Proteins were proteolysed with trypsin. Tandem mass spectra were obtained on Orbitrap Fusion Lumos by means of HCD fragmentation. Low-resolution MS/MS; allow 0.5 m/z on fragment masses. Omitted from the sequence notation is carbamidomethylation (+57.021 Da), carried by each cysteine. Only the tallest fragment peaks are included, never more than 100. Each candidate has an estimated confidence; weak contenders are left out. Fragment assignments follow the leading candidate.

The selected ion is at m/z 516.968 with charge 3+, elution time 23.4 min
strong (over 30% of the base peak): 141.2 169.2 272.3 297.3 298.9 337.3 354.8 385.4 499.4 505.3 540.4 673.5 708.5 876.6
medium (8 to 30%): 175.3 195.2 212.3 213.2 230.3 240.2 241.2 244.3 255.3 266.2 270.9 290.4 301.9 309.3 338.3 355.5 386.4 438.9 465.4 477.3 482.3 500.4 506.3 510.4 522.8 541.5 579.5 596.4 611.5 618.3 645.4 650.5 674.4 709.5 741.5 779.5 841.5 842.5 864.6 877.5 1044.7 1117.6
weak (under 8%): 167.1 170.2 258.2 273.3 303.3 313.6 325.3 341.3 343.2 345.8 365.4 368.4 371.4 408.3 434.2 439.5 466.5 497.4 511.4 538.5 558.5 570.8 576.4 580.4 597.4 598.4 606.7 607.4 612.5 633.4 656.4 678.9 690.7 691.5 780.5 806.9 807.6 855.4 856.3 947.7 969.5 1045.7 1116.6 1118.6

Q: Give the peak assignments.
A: y2+ (244.3) | y5+ (540.4) | y5++ (270.9) | y6+ (611.5) | y7+ (708.5) | y7++ (354.8) | y8+ (779.5) | y9+ (876.6) | y9++ (438.9) | y10+ (947.7) | y11+ (1044.7) | y11++ (522.8) | y12++ (558.5) | b2+ (169.2) | b3+ (266.2) | b5+ (434.2) | b8+ (673.5) | b10+ (841.5) | a2+ (141.2) | a4+ (309.3) | a6+ (477.3) | b4+ or b8++ (337.3) | b6+ or b12++ (505.3) | y5+ isotope (541.5) | y6+ isotope (612.5) | b8+ isotope (674.4) | y7+ isotope (709.5) | y8+ isotope (780.5) | y9+ isotope (877.5) | y11+ isotope (1045.7)

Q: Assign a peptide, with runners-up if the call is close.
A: PAPAPAPAPAPAPAKPK
Assignment confidence: 99%
Other contenders: none

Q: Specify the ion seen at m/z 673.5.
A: Identity of m/z 673.5: b8+ - the first 8 residues (PAPAPAPA), charge 1+.